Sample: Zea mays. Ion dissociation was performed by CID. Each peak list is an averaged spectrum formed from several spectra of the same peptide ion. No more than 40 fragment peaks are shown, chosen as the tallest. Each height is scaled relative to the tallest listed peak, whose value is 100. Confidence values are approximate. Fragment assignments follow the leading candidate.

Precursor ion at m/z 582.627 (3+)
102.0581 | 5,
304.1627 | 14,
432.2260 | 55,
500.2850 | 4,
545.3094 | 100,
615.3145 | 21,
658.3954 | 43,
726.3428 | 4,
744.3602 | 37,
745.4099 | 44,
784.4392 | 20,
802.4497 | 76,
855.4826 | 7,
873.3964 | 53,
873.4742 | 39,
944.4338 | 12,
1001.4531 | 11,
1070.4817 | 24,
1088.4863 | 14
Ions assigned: 304.16: y2, 432.23: y3, 545.31: y4, 658.40: y5, 745.41: y6, 802.45: y7, 873.47: y8, 500.29: b5, 615.31: b6, 744.36: b7, 873.40: b8, 944.43: b9, 1001.45: b10, 1088.49: b11, 784.44: y7-H2O, 855.48: y8-H2O, 726.34: b7-H2O, 1070.48: b11-H2O, 102.06: E immonium
Suggested sequence: KATQADEEAGSLLQER
Estimated confidence: 99%
PTMs: none
Calculated monoisotopic mass: 1744.8592 Da
Matched intensity: 100%
Bond coverage: 10 of 15
Order not shown by the fragments: K1-A5, E15-R16